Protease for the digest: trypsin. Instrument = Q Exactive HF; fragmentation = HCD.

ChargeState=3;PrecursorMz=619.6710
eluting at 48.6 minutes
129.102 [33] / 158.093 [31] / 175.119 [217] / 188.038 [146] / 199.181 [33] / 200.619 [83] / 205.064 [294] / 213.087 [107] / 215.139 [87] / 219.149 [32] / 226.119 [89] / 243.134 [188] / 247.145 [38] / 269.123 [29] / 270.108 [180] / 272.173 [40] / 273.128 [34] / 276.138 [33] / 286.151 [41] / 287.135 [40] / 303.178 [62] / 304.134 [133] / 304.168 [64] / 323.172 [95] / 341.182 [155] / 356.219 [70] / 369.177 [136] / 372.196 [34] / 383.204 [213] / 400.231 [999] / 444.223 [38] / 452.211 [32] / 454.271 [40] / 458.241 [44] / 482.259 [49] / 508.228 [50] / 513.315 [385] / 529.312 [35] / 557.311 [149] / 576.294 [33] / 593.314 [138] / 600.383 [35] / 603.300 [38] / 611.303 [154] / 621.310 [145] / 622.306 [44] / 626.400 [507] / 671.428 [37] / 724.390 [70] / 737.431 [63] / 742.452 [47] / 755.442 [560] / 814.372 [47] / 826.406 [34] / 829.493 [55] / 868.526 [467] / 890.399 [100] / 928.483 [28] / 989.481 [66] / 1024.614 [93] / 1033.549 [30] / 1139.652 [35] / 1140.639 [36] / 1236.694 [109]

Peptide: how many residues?
Peptide length = 17 residues.

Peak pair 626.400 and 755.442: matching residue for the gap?
Delta = 129.042; match: glutamate (E) (residue mass 129.043).

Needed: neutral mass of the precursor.
1855.991 Da, which is the difference m/z − 1.00728 multiplied by 3.

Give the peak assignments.
y(1) +R (175.119) | y(2) +Q (303.178) | y(3) +P (400.231) | y(3)^2+ (200.619) | y(4) +I (513.315) | y(5) +L (626.400) | y(6) +E (755.442) | y(7) +L (868.526) | y(9) +GV (1024.614) | y(10) +D (1139.652) | y(11) +P (1236.694) | b(2) +GM(ox) (205.064) | b(3) +V (304.134) | b(5) +FG (508.228) | b(6) +I (621.310) | b(9) +PDG (890.399) | b(10) +V (989.481) | y(1)-NH3 (158.093) | y(2)-NH3 (286.151) | y(3)-NH3 (383.204) | y(6)-H2O (737.431) | b(5)-CH4SO (444.223) | b(6)-CH4SO (557.311) | b(6)-H2O (603.300) | b(9)-CH4SO (826.406) | a(3) (276.138) | a(6) (593.314) | int PD (213.087) | int LE-CO (215.139) | int VF-CO (219.149) | int PQ (226.119) | int LE (243.134) | int VF (247.145) | int PDG (270.108) | int VFG (304.168) | int LEL (356.219) | int PDGV (369.177) | int PDGVL (482.259) | int PDGVLE (611.303)

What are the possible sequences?
GM(ox)VFGIPDGVLELIPQR (99%)

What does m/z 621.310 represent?
m/z 621.310, ion b(6), the first 6 residues (GMVFGI), charge 1+.

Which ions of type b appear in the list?
b2, b3, b5, b6, b9 and b10.

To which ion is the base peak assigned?
Peak m/z 400.231 -> y(3): the last 3 residues (PQR), charge 1+.

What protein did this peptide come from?
Basement membrane-specific heparan sulfate proteoglycan core protein (A0A481BCW8), residues 489 to 505 (shared; other genes: 14).